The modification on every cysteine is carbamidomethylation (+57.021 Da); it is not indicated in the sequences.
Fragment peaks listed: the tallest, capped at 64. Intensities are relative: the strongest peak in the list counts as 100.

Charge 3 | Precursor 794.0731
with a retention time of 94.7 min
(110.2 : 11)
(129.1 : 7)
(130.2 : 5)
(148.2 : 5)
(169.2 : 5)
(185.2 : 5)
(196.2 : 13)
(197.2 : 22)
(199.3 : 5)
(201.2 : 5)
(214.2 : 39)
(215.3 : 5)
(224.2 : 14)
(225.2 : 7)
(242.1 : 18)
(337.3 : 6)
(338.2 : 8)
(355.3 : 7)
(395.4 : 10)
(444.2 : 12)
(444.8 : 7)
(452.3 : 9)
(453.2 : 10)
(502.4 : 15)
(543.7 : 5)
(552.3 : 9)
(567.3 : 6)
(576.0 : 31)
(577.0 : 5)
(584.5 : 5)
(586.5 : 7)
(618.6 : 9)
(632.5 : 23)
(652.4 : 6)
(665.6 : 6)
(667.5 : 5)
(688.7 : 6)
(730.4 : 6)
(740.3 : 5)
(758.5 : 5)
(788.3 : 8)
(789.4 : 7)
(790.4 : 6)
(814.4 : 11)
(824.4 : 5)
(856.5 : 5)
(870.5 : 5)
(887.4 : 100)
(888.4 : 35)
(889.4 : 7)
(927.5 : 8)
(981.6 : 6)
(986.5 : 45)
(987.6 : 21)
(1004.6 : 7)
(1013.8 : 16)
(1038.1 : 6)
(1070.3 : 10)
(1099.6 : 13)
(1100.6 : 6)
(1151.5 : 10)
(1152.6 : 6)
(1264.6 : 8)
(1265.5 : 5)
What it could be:
#1 QLIN[Deamidated]TVHVDM[Oxidation]LIVPLRDEEE (45%)
Neutral mass: 2379.197 Da
Peak annotations: 148.2 y1, 887.4 y7, 444.2 y7²⁺, 986.5 y8, 1099.6 y9, 1013.8 y17²⁺, 1070.3 y18²⁺, 242.1 b2, 355.3 b3, 870.5 y7-NH3, 224.2 b2-H2O, 337.3 b3-H2O, 338.2 b3-NH3, 452.3 b4-H2O, 453.2 b4-NH3, 652.4 b6-H2O, 502.4 b9-H2O²⁺, 1151.5 b10-NH3, 576.0 b10-H2O²⁺, 1264.6 b11-NH3, 632.5 b11-H2O²⁺, 214.2 a2, 395.4 b7-H2O²⁺ or y6²⁺, 788.3 precursor-H2O³⁺, 110.2 imm(H), 888.4 y7 13C, 987.6 y8 13C, 1100.6 y9 13C, 1152.6 b10-NH3 13C, 1265.5 b11-NH3 13C

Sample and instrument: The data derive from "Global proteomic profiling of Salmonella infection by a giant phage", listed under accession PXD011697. Sample conditions: organism: Salmonella enterica serovar Typhimurium; material: cells; medium: M9CA medium with glucose. For digestion, trypsin was used. The experiment used Orbitrap Fusion Lumos as its mass spectrometer. Fragment m/z values are accurate only to about 0.5.